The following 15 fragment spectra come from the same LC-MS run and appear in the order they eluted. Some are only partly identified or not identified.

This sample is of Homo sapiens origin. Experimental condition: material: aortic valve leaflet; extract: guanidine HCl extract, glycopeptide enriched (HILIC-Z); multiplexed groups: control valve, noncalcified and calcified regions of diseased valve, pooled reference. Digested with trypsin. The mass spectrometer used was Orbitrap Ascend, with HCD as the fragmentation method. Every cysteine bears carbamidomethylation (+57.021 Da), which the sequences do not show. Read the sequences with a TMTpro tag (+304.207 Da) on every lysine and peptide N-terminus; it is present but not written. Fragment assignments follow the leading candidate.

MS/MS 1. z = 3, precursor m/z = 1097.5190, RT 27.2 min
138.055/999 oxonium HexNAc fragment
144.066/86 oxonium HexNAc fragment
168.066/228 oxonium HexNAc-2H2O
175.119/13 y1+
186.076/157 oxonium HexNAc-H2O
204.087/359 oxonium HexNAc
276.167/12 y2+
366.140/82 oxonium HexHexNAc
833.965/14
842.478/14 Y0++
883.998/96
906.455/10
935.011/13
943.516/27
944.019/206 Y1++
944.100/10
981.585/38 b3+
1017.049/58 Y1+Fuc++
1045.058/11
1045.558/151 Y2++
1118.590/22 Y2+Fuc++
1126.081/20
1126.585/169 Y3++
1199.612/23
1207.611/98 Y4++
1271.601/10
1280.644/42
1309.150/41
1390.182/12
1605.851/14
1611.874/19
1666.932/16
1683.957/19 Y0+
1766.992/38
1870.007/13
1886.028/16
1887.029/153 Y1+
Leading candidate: KEDALN[Glycan:HexNAc4Hex4Fuc1]ETR (0.90)
Formula: C121[13C]14H226N20[15N]4O68
Calculated monoisotopic mass: 3289.5315 Da
Matched intensity: 87%
Measured neutral mass: 3289.535 Da

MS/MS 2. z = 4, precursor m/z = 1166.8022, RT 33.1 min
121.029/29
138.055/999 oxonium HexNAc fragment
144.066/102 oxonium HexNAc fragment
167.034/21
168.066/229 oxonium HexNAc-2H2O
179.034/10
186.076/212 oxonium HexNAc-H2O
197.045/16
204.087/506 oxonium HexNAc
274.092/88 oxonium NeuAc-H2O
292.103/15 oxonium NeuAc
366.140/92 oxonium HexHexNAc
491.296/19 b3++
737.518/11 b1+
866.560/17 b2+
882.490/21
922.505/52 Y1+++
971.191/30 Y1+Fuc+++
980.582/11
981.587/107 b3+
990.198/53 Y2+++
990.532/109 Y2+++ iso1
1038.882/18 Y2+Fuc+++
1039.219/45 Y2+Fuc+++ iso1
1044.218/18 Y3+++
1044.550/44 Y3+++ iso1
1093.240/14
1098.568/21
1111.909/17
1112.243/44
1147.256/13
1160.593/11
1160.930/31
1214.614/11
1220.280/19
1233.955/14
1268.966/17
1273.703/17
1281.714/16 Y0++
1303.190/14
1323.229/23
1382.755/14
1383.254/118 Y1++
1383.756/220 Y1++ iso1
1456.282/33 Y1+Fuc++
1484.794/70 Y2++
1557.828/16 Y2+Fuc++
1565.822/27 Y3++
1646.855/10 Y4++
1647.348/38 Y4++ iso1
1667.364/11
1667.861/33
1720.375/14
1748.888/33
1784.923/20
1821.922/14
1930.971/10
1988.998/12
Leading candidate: KEDALN[Glycan:HexNAc5Hex4Fuc1NeuAc1]ETRESETK as its M+1 isotope (0.90)
Formula: C171[13C]21H319N29[15N]6O95
Calculated monoisotopic mass: 4662.1733 Da
Matched intensity: 86%
Measured neutral mass: 4663.180 Da (M+1 peak)

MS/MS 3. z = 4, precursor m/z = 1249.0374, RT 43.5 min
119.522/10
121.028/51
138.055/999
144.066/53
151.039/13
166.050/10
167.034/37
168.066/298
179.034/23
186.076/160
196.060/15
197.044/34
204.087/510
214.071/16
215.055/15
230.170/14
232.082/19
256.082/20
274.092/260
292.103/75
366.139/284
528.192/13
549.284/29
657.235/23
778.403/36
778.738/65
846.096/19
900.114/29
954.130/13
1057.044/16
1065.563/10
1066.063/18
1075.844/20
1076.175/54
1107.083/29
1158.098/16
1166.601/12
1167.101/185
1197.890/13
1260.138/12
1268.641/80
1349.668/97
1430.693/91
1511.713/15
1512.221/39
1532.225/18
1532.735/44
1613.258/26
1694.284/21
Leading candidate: unknown
Measured neutral mass: 4992.120 Da

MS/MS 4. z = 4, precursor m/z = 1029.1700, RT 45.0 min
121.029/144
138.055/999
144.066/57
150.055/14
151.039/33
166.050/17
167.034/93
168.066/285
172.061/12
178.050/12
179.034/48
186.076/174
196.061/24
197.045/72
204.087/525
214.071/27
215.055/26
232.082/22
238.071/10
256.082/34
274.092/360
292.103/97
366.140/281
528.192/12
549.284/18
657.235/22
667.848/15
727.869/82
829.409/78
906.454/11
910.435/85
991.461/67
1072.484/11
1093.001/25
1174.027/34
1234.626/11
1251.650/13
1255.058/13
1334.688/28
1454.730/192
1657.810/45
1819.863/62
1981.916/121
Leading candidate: no confident match
Measured neutral mass: 4112.651 Da

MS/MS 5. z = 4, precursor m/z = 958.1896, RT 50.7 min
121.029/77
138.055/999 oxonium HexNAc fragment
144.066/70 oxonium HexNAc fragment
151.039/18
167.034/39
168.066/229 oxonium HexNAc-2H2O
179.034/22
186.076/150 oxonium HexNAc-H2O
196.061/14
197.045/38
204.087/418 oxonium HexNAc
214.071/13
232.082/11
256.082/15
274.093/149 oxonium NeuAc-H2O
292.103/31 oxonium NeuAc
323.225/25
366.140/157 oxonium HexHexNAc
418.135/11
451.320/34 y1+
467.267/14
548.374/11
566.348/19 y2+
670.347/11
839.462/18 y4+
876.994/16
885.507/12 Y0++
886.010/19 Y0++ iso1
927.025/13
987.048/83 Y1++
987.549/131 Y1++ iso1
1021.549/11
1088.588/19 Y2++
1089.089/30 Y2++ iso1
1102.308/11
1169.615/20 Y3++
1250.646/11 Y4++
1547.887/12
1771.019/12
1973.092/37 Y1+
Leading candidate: NVTAQICIDK plus an N-glycan near 2060 Da; its composition is open (0.90)
Measured neutral mass: 3828.729 Da

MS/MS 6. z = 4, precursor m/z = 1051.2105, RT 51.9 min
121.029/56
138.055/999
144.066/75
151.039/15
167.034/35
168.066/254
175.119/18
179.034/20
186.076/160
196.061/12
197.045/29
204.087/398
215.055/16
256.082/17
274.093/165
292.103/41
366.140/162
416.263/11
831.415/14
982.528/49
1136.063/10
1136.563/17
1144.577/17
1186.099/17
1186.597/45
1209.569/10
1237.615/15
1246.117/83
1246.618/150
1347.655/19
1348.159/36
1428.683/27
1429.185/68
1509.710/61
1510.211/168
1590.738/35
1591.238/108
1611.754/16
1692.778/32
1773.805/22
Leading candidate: no reliable match
Measured neutral mass: 4200.813 Da

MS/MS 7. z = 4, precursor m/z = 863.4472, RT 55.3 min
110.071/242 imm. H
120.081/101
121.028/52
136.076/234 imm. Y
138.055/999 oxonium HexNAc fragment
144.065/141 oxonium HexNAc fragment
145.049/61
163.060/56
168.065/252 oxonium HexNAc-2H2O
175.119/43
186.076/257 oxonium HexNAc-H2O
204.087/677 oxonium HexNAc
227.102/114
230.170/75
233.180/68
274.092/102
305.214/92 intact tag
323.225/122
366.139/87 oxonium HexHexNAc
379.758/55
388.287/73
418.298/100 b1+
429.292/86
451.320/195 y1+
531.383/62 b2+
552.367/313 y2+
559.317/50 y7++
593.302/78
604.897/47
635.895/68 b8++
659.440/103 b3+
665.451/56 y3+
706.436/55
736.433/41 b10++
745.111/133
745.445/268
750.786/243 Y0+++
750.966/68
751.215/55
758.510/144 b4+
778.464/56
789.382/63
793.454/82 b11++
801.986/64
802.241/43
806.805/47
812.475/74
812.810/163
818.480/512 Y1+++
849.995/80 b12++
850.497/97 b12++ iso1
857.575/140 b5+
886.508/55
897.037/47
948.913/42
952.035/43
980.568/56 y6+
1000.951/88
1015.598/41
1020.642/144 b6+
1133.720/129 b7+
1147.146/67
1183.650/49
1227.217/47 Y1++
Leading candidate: LLQVVYLHSNNITK with an N-glycan of about 1200 Da, composition not settled (0.90)
Measured neutral mass: 3449.760 Da

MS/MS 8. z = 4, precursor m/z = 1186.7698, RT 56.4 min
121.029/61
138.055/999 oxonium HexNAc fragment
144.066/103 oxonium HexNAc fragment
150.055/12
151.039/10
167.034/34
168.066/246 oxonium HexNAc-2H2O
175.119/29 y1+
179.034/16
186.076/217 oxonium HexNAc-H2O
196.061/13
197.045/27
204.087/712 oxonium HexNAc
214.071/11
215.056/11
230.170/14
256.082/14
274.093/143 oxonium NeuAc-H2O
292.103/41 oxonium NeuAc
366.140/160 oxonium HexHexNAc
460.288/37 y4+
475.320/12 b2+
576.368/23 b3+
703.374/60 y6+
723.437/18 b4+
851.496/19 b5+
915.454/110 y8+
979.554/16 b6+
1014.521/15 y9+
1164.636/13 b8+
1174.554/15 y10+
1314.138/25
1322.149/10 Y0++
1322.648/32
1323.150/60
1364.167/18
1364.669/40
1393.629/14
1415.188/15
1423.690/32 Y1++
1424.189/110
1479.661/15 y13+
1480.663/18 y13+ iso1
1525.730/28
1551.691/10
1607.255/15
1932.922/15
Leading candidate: GLTFQQNASSMCVPDQDTAIR, glycosylated (about 2101 Da of glycan, composition uncertain) (0.90)
Measured neutral mass: 4743.050 Da

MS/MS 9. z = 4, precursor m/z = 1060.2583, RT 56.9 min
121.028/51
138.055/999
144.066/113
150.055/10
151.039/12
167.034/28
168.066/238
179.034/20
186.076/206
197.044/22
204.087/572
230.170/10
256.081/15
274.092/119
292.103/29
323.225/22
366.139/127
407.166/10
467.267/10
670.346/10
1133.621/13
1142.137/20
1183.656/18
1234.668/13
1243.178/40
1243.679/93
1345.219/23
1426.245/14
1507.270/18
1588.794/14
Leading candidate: none found
Measured neutral mass: 4237.004 Da

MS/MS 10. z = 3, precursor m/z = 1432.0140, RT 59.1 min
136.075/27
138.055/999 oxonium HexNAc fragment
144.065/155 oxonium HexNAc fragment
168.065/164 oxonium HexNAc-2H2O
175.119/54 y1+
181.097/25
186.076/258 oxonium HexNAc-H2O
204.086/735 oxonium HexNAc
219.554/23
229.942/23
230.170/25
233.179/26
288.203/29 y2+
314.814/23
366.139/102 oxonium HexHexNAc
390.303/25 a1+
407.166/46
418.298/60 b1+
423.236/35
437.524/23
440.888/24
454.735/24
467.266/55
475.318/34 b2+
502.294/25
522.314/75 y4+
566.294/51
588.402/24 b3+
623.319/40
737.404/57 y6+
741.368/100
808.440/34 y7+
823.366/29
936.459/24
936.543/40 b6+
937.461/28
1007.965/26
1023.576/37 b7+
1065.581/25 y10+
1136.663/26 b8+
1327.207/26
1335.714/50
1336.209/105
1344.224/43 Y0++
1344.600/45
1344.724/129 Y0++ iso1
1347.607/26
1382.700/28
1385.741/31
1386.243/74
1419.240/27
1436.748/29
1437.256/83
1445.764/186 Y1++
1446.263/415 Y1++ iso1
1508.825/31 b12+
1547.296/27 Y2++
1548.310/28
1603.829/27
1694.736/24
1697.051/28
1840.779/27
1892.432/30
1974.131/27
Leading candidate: LGLSFNSISAVDNGSLANTPHLR carrying about 1607 Da of N-glycan of unsettled composition (0.90)
Measured neutral mass: 4293.020 Da

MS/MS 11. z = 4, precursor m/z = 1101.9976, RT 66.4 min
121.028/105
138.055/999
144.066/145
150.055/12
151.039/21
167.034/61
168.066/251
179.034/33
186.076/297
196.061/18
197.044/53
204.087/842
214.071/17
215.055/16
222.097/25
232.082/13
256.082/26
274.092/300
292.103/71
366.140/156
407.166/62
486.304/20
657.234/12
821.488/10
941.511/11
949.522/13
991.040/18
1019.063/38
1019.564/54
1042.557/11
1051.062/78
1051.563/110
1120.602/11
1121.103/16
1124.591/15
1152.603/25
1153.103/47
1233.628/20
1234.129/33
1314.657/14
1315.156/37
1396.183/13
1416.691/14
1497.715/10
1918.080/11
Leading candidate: unidentified
Measured neutral mass: 4403.961 Da

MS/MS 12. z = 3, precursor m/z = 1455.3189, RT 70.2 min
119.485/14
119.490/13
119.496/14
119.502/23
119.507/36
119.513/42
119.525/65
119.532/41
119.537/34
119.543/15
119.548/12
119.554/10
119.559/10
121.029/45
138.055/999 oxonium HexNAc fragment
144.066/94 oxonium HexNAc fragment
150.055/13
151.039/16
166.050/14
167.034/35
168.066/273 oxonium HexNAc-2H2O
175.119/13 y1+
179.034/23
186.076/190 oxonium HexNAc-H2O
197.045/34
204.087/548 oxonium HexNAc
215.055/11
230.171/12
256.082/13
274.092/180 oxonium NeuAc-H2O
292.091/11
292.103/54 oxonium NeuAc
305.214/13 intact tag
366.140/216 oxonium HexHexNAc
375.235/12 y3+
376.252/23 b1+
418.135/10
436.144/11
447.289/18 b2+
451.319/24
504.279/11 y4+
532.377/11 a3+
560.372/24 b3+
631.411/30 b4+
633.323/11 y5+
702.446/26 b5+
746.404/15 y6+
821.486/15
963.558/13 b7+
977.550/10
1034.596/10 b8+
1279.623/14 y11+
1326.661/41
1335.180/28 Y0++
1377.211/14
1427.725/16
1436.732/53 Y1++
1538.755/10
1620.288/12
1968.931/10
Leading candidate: AALAAFNAQNNGSNFQLEEISR carrying about 1695 Da of N-glycan of unsettled composition (0.90)
Measured neutral mass: 4362.935 Da

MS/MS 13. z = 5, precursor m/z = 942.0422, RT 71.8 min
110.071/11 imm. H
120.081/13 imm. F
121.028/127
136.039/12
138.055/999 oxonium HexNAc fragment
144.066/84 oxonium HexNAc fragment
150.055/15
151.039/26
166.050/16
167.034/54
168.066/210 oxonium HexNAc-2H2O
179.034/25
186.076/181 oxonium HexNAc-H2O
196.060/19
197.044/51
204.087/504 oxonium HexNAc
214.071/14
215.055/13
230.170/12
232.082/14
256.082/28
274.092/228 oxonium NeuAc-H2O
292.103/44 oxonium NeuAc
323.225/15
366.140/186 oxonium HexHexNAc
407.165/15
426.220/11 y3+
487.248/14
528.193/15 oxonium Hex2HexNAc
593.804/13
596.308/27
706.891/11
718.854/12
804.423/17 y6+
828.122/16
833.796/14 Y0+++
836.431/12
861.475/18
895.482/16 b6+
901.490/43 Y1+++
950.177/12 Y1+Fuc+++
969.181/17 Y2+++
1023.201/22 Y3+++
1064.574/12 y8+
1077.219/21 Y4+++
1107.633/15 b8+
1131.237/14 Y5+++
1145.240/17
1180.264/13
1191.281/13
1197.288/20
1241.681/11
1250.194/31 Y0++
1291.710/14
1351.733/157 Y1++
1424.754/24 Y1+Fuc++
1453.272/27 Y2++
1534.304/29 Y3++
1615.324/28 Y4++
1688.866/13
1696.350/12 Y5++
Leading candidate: LGSFEGLVNLTFIHLQHNR, glycosylated (about 2206 Da of glycan, composition uncertain), taking the precursor as the M+1 isotope peak (0.90)
Measured neutral mass: 4705.175 Da

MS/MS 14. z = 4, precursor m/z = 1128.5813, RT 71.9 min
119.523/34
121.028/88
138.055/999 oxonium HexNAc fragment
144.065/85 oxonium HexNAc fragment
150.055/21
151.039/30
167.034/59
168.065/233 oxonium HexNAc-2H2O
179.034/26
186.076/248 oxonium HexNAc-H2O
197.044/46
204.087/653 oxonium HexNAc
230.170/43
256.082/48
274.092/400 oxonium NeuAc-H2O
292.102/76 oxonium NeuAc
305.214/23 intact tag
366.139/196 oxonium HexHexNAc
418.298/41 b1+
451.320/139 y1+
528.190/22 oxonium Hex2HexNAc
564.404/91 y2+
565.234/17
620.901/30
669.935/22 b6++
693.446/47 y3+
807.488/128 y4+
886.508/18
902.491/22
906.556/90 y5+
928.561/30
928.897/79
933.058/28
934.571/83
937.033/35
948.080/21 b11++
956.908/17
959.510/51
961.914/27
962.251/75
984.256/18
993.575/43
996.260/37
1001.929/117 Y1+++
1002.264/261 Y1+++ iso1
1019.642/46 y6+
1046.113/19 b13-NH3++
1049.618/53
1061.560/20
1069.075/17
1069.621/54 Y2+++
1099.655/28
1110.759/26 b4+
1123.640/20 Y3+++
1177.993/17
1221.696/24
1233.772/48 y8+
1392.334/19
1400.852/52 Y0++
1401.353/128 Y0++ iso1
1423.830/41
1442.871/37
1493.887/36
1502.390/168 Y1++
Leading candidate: IFLKEVNDTLLVNELK carrying about 1711 Da of N-glycan of unsettled composition (0.90)
Measured neutral mass: 4510.296 Da

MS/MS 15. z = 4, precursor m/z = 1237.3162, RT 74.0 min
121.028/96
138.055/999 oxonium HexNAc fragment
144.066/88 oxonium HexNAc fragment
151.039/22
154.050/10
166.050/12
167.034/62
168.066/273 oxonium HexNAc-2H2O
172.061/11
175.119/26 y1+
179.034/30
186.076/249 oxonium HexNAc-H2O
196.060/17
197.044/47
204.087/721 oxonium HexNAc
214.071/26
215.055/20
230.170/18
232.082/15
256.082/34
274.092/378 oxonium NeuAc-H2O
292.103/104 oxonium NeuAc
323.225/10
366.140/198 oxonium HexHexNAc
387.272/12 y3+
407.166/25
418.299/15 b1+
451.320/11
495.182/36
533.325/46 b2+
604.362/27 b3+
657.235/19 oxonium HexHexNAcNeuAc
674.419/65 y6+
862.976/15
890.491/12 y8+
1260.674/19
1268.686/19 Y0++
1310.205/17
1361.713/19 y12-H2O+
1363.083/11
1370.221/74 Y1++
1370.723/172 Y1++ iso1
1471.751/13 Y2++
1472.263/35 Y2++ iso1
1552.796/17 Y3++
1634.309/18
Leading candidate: LDAPTNLQFVN[Glycan:HexNAc5Hex5NeuAc2]ETDSTVLVR as its M+2 isotope (0.90)
Formula: C197[13C]7H332N34[15N]2O103
Calculated monoisotopic mass: 4943.2023 Da
Matched intensity: 86%
Measured neutral mass: 4945.236 Da (M+2 peak)